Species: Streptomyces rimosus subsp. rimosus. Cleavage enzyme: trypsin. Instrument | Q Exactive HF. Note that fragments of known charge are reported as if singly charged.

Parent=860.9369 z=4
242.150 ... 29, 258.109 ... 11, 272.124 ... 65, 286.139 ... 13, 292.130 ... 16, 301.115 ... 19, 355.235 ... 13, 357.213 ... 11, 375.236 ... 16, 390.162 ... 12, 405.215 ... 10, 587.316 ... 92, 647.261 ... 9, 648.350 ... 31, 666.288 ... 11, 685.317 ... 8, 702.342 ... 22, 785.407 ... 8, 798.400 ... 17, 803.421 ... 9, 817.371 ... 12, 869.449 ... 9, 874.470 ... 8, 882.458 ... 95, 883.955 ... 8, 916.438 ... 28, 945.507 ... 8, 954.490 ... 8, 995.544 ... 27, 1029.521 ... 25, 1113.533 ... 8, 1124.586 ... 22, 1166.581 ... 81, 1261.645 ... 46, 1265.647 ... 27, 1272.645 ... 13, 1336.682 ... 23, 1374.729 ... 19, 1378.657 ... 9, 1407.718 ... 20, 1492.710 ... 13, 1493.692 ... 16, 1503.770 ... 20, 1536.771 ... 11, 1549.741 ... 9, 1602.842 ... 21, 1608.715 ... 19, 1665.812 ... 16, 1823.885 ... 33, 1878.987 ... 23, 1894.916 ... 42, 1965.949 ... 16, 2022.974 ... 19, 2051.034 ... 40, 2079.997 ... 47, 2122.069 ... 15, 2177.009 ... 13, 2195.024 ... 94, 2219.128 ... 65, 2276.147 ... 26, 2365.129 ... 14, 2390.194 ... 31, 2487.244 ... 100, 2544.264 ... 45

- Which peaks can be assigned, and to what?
  y5 (648.35); y6 +H (785.41); y7 +P (882.46); y8 +L (995.54); y9 +E (1124.59); y10 +H (1261.65); y11 +I (1374.73); y12 +E (1503.77); y13 +V (1602.84); y15 +LY (1878.99); y17 +GD (2051.03); y18 +A (2122.07); y19 +P (2219.13); y20 +G (2276.15); y22 +GG (2390.19); y23 +P (2487.24); y24 +G (2544.26); y24^2 (1272.65); b2 +IQ (242.15); b3 +L (355.24); b8 (798.40); b10 +VG (954.49); int AGE (258.11); int GEV (286.14)

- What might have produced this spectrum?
  IQLAGEGEVGPGGGPAGDLYVEIHELPHPTFQR - secure

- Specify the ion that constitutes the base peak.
  The peak at m/z 2487.244 is the ion y23, which here means the last 23 residues (PGGGPAGDLYVEIHELPHPTFQR), charge 1+.

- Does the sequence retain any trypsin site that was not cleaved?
  No missed cleavages.

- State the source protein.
  Chaperone protein DnaJ (dnaJ2, A0ABY3Z798), residues 229 to 261.